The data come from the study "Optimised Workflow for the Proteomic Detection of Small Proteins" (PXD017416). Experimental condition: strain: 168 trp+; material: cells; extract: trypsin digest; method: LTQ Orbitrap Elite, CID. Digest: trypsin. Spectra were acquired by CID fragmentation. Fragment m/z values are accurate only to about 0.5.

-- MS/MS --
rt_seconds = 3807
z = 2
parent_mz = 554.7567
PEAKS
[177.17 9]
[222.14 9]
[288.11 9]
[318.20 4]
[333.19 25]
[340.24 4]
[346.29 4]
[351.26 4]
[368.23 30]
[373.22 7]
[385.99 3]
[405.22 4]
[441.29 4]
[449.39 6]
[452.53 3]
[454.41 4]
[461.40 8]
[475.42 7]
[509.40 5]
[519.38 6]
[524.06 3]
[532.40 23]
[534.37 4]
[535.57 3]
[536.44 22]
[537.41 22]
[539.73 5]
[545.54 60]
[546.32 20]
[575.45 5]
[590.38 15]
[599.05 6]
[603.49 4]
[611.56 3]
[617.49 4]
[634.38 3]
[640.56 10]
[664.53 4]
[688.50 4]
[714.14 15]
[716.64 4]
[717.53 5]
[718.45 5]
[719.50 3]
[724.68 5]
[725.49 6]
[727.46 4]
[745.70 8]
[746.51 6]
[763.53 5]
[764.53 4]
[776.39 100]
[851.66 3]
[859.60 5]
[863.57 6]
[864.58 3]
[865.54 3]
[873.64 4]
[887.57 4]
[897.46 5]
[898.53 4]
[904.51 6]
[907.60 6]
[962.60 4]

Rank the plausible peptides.
[Carbamidomethyl]-FQWDEQAK
Certainty: 0.85
Could also be: something else 0.15

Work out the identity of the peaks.
177.17 [a1] | 333.19 [b2] | 346.29 [y3] | 475.42 [y4] | 519.38 [b3] | 545.54 [precursor-H2O++] | 590.38 [y5] | 634.38 [b4] | 763.53 [b5] | 776.39 [y6] | 904.51 [y7] | 962.60 [b7]